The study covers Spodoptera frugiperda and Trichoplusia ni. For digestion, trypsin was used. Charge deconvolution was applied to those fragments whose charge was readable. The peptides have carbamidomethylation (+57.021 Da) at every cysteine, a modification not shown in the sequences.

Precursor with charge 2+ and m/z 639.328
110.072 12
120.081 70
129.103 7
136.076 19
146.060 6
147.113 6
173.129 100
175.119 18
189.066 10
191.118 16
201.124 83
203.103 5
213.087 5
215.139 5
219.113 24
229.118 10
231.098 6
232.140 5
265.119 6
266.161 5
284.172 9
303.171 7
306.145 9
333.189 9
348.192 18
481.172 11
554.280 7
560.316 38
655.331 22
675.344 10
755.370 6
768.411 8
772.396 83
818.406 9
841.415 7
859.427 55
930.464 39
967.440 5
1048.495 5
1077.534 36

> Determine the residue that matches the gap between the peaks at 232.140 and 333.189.
The gap amounts to 101.049; the matching residue is threonine (T) at residue mass 101.048.

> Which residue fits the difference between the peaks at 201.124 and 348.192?
The gap is 147.068, which matches phenylalanine (F), residue mass 147.068.

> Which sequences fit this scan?
SIFASPDNLTGR (near certain)

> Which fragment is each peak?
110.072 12 none
120.081 70 imm. F
129.103 7 none
136.076 19 none
146.060 6 none
147.113 6 none
173.129 100 a2+
175.119 18 y1+
189.066 10 none
191.118 16 int. FA-CO
201.124 83 b2+
203.103 5 none
213.087 5 int. PD
215.139 5 int. LT
219.113 24 int. FA
229.118 10 none
231.098 6 none
232.140 5 y2+
265.119 6 none
266.161 5 none
284.172 9 none
303.171 7 none
306.145 9 int. FAS
333.189 9 y3+
348.192 18 b3+
481.172 11 none
554.280 7 none
560.316 38 y5+
655.331 22 none
675.344 10 y6+
755.370 6 y7-NH3+
768.411 8 none
772.396 83 y7+
818.406 9 none
841.415 7 y8-H2O+
859.427 55 y8+
930.464 39 y9+
967.440 5 none
1048.495 5 none
1077.534 36 y10+

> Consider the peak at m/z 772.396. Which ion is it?
You are looking at y7+ at m/z 772.396, which corresponds to the last 7 residues (PDNLTGR), charge 1+.